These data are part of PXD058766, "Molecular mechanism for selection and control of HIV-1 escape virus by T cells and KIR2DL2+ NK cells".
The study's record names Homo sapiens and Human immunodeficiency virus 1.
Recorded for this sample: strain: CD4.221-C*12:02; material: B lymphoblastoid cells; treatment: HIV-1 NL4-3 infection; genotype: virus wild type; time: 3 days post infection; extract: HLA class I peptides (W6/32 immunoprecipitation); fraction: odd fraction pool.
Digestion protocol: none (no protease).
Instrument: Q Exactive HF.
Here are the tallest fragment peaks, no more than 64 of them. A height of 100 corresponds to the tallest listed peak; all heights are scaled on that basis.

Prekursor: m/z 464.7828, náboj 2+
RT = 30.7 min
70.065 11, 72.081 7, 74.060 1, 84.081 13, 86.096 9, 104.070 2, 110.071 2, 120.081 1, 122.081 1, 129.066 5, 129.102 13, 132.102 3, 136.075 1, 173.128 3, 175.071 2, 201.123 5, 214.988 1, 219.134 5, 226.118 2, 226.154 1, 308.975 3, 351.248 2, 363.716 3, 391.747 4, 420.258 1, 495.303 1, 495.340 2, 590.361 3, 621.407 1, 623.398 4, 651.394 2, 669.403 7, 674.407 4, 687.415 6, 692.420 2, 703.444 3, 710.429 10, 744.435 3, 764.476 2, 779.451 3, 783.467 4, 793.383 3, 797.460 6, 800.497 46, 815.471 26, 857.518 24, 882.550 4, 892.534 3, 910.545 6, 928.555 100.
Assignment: AGPLRKSSL
Probability: 99%
Modified residues: none
Monoisotopic mass: 927.5502 Da
Mass error: +0.9 ppm
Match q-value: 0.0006
Source protein: Rho GTPase-activating protein 4 (ARHGAP4, P98171)
Position in protein: 210-218
Peak assignments:
70.065 11 = immonium P, 72.081 7 = ?, 74.060 1 = ?, 84.081 13 = immonium K-NH3, 86.096 9 = immonium L/I, 104.070 2 = ?, 110.071 2 = ?, 120.081 1 = ?, 122.081 1 = ?, 129.066 5 = b2, 129.102 13 = ?, 132.102 3 = y1, 136.075 1 = ?, 173.128 3 = ?, 175.071 2 = ?, 201.123 5 = y2-H2O, 214.988 1 = ?, 219.134 5 = y2, 226.118 2 = b3, 226.154 1 = ?, 308.975 3 = ?, 351.248 2 = ?, 363.716 3 = ?, 391.747 4 = y7-H2O++, 420.258 1 = y8-H2O++, 495.303 1 = b5, 495.340 2 = internal PLRK, 590.361 3 = y5, 621.407 1 = ?, 623.398 4 = b6, 651.394 2 = ?, 669.403 7 = internal PLRKSS, 674.407 4 = ?, 687.415 6 = ?, 692.420 2 = b7-H2O, 703.444 3 = y6, 710.429 10 = b7, 744.435 3 = ?, 764.476 2 = ?, 779.451 3 = b8-H2O, 783.467 4 = y7-NH3, 793.383 3 = ?, 797.460 6 = b8, 800.497 46 = y7, 815.471 26 = ?, 857.518 24 = y8, 882.550 4 = ?, 892.534 3 = ?, 910.545 6 = ?, 928.555 100 = parent.